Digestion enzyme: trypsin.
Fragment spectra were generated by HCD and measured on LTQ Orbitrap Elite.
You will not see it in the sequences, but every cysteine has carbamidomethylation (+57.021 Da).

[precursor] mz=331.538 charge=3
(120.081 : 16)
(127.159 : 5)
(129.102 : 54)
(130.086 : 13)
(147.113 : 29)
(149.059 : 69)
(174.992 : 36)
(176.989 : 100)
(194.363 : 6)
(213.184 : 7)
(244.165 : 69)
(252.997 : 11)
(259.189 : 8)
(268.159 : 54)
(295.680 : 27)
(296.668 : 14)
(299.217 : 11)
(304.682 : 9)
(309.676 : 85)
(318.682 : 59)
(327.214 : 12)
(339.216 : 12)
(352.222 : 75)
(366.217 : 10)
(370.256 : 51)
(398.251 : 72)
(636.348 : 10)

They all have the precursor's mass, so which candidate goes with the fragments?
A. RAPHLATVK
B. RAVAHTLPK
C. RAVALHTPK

Final answer: B, RAVAHTLPK.

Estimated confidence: 99%
Interpreted peaks: 129.102 y1-H2O, 130.086 y1-NH3, 147.113 y1, 244.165 y2, 268.159 b5^2, 299.217 a3, 309.676 b6-H2O^2, 318.682 b6^2, 327.214 b3, 366.217 b7-H2O^2, 370.256 a4, 398.251 b4